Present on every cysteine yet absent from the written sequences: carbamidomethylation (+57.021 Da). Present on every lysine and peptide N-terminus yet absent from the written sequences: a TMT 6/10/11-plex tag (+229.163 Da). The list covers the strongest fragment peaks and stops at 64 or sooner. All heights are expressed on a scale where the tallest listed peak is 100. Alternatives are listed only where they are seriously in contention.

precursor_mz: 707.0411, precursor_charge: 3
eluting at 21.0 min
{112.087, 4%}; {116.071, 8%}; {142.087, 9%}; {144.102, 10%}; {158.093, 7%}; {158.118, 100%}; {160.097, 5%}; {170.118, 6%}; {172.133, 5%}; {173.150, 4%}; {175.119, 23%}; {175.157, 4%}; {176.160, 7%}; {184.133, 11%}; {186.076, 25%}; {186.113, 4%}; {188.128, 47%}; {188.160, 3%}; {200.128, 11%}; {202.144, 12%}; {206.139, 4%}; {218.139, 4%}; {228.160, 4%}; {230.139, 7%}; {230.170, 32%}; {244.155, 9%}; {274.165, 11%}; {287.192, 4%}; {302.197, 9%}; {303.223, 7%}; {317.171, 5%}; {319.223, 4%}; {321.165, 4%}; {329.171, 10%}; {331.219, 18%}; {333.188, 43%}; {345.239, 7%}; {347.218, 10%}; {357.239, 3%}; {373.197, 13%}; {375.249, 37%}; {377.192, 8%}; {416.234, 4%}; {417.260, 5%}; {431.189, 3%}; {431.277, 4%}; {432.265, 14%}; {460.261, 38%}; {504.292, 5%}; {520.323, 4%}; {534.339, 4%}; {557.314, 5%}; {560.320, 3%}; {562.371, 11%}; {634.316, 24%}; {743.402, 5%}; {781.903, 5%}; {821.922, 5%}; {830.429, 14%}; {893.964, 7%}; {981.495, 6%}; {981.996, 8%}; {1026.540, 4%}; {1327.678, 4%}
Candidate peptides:
* TEPPASSNKDSVDSAR: probable, 90%
Modified residues: only the fixed ones
Explained intensity: 34%
Backbone bonds with an ion: 6 of 15
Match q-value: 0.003
Protein match: Fibronectin type-III domain-containing protein 3A (Fndc3a, Q8BX90)
Position in protein: 1148-1163
Observed mass: 2118.101 Da
Residues whose order the peaks leave open: P4-D10, S11-D13, S14-A15
Peak assignments:
{112.087, 4%} imm R-NH3; {116.071, 8%} unassigned; {142.087, 9%} unassigned; {144.102, 10%} unassigned; {158.093, 7%} y(1)-NH3; {158.118, 100%} unassigned; {160.097, 5%} unassigned; {170.118, 6%} unassigned; {172.133, 5%} unassigned; {173.150, 4%} unassigned; {175.119, 23%} y(1); {175.157, 4%} unassigned; {176.160, 7%} unassigned; {184.133, 11%} unassigned; {186.076, 25%} unassigned; {186.113, 4%} unassigned; {188.128, 47%} unassigned; {188.160, 3%} unassigned; {200.128, 11%} unassigned; {202.144, 12%} unassigned; {206.139, 4%} unassigned; {218.139, 4%} unassigned; {228.160, 4%} unassigned; {230.139, 7%} unassigned; {230.170, 32%} intact tag; {244.155, 9%} unassigned; {274.165, 11%} unassigned; {287.192, 4%} unassigned; {302.197, 9%} unassigned; {303.223, 7%} a(1); {317.171, 5%} unassigned; {319.223, 4%} unassigned; {321.165, 4%} unassigned; {329.171, 10%} unassigned; {331.219, 18%} b(1); {333.188, 43%} y(3); {345.239, 7%} unassigned; {347.218, 10%} unassigned; {357.239, 3%} unassigned; {373.197, 13%} unassigned; {375.249, 37%} unassigned; {377.192, 8%} unassigned; {416.234, 4%} unassigned; {417.260, 5%} unassigned; {431.189, 3%} y(4)-NH3; {431.277, 4%} unassigned; {432.265, 14%} a(2); {460.261, 38%} b(2); {504.292, 5%} unassigned; {520.323, 4%} unassigned; {534.339, 4%} unassigned; {557.314, 5%} b(3); {560.320, 3%} unassigned; {562.371, 11%} unassigned; {634.316, 24%} y(6); {743.402, 5%} b(10) 2+; {781.903, 5%} y(13) 2+; {821.922, 5%} y(14)-NH3 2+; {830.429, 14%} y(14) 2+; {893.964, 7%} b(13) 2+; {981.495, 6%} unassigned; {981.996, 8%} unassigned; {1026.540, 4%} unassigned; {1327.678, 4%} unassigned

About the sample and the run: Organism of origin: Mus musculus. Experimental condition: strain: C57BL/6 background; material: tibialis anterior muscle; health: mixed: healthy and Duchenne muscular dystrophy models; time: 16 weeks of age; multiplexed genotypes: wild type, mdx, mdx52 (3 mice each); fraction: IEF fraction 47. The peptides result from digestion with trypsin. The instrument was Q Exactive, and the fragmentation method was HCD.